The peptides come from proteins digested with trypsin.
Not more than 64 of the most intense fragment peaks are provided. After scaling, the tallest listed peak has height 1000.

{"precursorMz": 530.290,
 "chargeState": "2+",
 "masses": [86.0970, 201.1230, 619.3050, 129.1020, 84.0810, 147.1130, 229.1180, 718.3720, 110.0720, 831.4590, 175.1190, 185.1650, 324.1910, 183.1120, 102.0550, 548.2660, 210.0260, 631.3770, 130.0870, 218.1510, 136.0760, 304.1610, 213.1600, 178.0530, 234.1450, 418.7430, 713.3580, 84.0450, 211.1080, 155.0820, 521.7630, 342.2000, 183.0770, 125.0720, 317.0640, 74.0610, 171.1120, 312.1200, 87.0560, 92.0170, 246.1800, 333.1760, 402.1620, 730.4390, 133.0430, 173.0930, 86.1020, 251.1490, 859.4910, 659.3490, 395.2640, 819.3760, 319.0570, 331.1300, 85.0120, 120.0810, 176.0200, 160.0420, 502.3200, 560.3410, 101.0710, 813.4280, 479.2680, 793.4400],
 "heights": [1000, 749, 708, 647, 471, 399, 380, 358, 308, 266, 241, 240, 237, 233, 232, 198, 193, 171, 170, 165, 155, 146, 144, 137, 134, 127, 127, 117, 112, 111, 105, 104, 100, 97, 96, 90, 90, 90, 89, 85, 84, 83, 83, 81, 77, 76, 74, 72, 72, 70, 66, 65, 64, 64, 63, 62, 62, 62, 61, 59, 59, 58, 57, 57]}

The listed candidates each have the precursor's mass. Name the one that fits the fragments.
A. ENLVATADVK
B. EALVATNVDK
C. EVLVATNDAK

EVLVATNDAK (C). Tally of matched b and y ions: 2 for A, 2 for B and 9 for C.

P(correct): 0.99
Matched peaks: 74.0610 -> Imm-T, 84.0450 -> Imm-E-H2O, 84.0810 -> Imm-K-NH3, 86.0970 -> Imm-L/I, 87.0560 -> Imm-N, 102.0550 -> a1, 129.1020 -> y1-H2O, 130.0870 -> y1-NH3, 147.1130 -> y1, 155.0820 -> int(AT-H2O), 171.1120 -> int(VA), 173.0930 -> int(AT), 185.1650 -> int(VL-CO), 201.1230 -> a2, 211.1080 -> b2-H2O, 213.1600 -> int(VL), 218.1510 -> y2, 229.1180 -> b2, 324.1910 -> b3-H2O, 333.1760 -> y3, 342.2000 -> b3, 402.1620 -> int(ATND), 548.2660 -> y5, 619.3050 -> y6, 718.3720 -> y7, 831.4590 -> y8